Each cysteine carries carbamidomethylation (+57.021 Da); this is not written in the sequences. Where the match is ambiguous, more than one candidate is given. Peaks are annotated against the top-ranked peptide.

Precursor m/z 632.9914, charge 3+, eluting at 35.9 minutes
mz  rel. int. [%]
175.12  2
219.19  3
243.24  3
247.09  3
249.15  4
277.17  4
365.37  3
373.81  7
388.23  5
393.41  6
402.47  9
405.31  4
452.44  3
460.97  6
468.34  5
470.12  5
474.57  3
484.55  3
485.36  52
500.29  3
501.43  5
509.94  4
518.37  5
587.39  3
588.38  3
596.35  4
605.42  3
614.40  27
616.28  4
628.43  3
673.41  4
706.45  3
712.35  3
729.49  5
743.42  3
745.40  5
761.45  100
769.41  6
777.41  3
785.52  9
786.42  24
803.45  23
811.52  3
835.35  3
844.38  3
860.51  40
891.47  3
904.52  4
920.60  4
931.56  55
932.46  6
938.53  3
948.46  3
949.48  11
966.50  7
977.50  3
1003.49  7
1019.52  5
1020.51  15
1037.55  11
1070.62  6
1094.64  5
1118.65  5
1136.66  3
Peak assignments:
- 761.45: y6
- 931.56: y8
- 485.36: y4
- 860.51: y7
- 614.40: y5
- 786.42: b7-NH3
- 803.45: b7 or y14++
- 1020.51: b9-NH3
- 949.48: b8-NH3
- 1037.55: b9
- 402.47: b7++
- 785.52: b7-H2O
- 966.50: b8
- 932.46: y8 M+1
- 1019.52: b9-H2O
- 1094.64: y9
- 468.34: y4-NH3
- 1118.65: b10-H2O
- 518.37: b4
- 405.31: b3
- 596.35: y5-H2O
- 743.42: y6-H2O
- 1136.66: b10
- 243.24: y4++
- 948.46: b8-H2O
- 500.29: b4-H2O
- 175.12: y1
Candidates, best first:
- QYLLNNGYAVFEPNVR, probability 99%
Monoisotopic mass: 1895.9530 Da | Error: -0.3 ppm | Share of listed intensity explained: 75% | Bond coverage: 9 of 15 | Neutral mass: 1895.952 Da

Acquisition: Sample conditions: run type: fraction series; organism: Candidatus Nanohaloarchaeum antarcticus with Halorubrum lacusprofundi (enrichment co-culture); material: cells (whole cell protein extract); extract: SDS-PAGE gel slice, in-gel trypsin digest; fraction: gel slice 52-95 kDa. Protease for the digest: trypsin. Measured on Orbitrap Fusion Lumos. Fragment tolerance: 0.5 m/z.